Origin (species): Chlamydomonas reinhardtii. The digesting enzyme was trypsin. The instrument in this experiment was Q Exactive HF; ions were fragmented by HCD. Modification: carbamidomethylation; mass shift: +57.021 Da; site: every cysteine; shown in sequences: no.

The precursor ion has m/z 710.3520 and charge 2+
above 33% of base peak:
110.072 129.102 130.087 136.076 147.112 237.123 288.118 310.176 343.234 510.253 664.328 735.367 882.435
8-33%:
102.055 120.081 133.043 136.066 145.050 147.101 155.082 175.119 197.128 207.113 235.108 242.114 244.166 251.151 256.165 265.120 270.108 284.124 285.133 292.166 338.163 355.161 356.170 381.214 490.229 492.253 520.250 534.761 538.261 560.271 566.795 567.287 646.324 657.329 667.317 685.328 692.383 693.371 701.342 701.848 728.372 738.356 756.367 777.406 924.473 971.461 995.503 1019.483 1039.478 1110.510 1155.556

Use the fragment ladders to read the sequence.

The precursor appears at m/z 710.3520 with charge 2+; its neutral mass is 1418.689 Da.

The y ladder begins at 19.018 (water plus a proton) and is read from the C-terminus:
y1 147.112: +128.094 = K
y2 310.176: +163.064 = Y
y3 381.214: +71.038 = A
y4 510.253: +129.039 = E
y5 567.287: +57.034 = G
y6 664.328: +97.041 = P
y7 735.367: +71.039 = A
y8 882.435: +147.068 = F
y9 1019.483: +137.048 = H
MH+ - last y ion: 400.21 = an unread stretch

b fragments, read from the N-terminus, starting with one proton (1.007):
b(n) 288.118: +287.111 = a gap consistent with T + W
b(n) 538.261: +250.143 = a gap consistent with H + L/I
b(n) 685.328: +147.067 = F
b(n) 756.367: +71.039 = A
b(n) 1039.478: +283.111 = an unread stretch
b(n) 1110.510: +71.032 = A
MH+ less water exceeds the last b ion by 291.18, corresponding to a gap consistent with K + Y

The complement of y 1019.483 lies 113.10 from b 288.118: L/I

Sequence with mass gaps: (287.111 Da)LHFAPGEAYK. Leu and Ile weigh the same, so both are written L.

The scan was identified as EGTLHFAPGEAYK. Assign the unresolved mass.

Gap 287.111 -> EGT (287.112)
Its calculated mass is 1418.683 Da, and the precursor gives 1418.689.

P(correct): 0.99
Annotation:
136.076	Y immonium
147.112	y1
110.072	H immonium
664.328	y6
129.102	y1-H2O
130.087	y1-NH3
735.367	y7
882.435	y8
510.253	y4
310.176	y2
288.118	b3
738.356	b7-H2O
520.250	b10++
756.367	b7
270.108	b3-H2O
381.214	y3
355.161	internal-APGE
685.328	b6
538.261	b5
284.124	internal-PGE
667.317	b6-H2O
492.253	y4-H2O
1019.483	y9
285.133	internal-HF
1110.510	b11
567.287	y5
701.848	precursor-NH3++
356.170	internal-HFA
728.372	a7
701.342	precursor-H2O++
251.151	internal-LH
120.081	F immonium
1039.478	b10
207.113	internal-AY-CO
646.324	y6-H2O
235.108	internal-AY
102.055	a1
155.082	internal-PG
566.795	y10++
292.166	y2-H2O